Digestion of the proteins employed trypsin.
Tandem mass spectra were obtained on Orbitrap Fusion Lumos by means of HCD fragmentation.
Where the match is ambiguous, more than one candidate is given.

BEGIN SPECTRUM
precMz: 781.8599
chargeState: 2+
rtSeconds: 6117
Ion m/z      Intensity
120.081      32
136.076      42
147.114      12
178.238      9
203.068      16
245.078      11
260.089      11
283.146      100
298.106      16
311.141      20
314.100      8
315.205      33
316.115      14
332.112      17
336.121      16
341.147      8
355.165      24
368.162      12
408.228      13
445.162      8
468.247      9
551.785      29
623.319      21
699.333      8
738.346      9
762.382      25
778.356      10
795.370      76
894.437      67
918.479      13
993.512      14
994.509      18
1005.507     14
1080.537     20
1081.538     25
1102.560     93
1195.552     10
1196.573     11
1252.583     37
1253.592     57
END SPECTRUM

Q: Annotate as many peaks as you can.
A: 147.114 -> y1 +K, 408.228 -> y3 +NF, 623.319 -> y5 +NT, 738.346 -> y6 +D, 795.370 -> y7 +G, 894.437 -> y8 +V, 993.512 -> y9 +V, 1080.537 -> y10 +S, 1252.583 -> y12 +GD, 311.141 -> b2 +FY, 368.162 -> b3 +G, 283.146 -> a2, 203.068 -> int(DS), 260.089 -> int(GDS), 336.121 -> int(YGD), 120.081 -> immonium F, 136.076 -> immonium Y, 1081.538 -> y10 M+1, 1253.592 -> y12 M+1

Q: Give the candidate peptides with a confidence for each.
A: FYGDSVVGDNTNFK
ID confidence: 0.99

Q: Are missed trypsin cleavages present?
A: No site was missed.